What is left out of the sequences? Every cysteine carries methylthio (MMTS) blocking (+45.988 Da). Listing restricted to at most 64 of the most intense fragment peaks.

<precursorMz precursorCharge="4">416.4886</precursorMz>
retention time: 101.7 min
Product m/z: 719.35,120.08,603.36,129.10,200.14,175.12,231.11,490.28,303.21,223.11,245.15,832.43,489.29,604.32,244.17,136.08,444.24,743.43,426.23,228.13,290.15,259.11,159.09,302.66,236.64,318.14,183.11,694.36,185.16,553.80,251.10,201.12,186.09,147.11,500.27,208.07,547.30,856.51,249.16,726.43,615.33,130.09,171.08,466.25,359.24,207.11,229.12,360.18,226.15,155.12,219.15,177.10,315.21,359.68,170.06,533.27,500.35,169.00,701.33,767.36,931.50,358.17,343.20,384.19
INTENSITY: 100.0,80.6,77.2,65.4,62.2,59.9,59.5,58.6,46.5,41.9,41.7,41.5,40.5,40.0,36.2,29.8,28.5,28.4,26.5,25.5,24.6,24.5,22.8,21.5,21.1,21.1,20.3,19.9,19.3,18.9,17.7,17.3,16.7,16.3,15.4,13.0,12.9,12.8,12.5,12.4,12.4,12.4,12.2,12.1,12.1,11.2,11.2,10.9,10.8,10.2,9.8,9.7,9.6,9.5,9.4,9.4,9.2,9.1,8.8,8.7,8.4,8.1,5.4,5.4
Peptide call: KVDTISYIKEELPK
Probability: 90%
Chemical formula: C76H127N17O24 | Mass error: +0.8 ppm | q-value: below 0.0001 | Neutral mass: 1661.925 Da | Order not shown by the fragments: K1-D3, S6-Y7, E10-L12
Annotation: 147.11 y1 +K | 244.17 y2 +P | 615.33 y5 +EEL | 743.43 y6 +K | 856.51 y7 +I | 553.80 y9++ +SY | 343.20 b3 +KVD | 444.24 b4 +T | 129.10 y1-H2O | 130.09 y1-NH3 | 226.15 y2-H2O | 426.23 b4-H2O | 136.08 Y immonium

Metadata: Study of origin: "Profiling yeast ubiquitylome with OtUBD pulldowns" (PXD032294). The specimen is from Saccharomyces cerevisiae. Conditions of this sample: material: whole cell lysate, affinity pulldown eluate; medium: YPD; time: mid-exponential phase. The digestion used trypsin. For these measurements the instrument was Q Exactive.